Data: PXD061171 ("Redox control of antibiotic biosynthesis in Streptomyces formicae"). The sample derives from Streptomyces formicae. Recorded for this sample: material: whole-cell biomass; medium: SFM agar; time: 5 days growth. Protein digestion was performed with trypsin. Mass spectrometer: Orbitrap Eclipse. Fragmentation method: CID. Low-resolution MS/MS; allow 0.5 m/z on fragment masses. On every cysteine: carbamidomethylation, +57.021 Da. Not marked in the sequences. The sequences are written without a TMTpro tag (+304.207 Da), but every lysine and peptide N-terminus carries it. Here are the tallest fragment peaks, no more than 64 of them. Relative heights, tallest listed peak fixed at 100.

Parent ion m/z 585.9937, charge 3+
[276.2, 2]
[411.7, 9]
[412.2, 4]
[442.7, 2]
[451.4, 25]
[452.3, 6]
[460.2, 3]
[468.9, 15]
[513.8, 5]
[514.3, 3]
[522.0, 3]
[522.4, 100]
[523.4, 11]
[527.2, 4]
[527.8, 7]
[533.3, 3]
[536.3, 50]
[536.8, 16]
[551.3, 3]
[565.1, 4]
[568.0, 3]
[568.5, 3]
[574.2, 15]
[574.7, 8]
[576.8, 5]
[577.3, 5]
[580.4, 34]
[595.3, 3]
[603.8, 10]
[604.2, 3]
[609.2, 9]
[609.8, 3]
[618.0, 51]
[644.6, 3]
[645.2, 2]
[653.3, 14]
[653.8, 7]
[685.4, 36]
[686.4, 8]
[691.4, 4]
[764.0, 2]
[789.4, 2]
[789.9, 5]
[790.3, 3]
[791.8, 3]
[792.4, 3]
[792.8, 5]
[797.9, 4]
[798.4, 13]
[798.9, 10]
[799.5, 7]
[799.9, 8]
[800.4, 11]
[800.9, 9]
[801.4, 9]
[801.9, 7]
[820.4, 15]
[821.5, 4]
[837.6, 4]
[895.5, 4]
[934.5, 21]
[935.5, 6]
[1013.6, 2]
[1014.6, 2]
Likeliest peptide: SLWENHYAK, almost certain
Share of listed intensity explained: 63% | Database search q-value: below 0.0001 | Species: Streptomyces formicae | Order not shown by the fragments: S1-W3
Peak labels: y2 = 522.4, b7(2+) = 618.0, b6(2+) = 536.3, y3 = 685.4, p-18(3+) = 580.4, y1 = 451.4, b5 = 934.5, b4 = 820.4, y5(2+) = 468.9, b8(2+) = 653.3, y2 isotope = 523.4, y4(2+) = 411.7, y3 isotope = 686.4, y1 isotope = 452.3, b5 isotope = 935.5, b3 = 691.4, b4 isotope = 821.5, y6(2+) = 533.3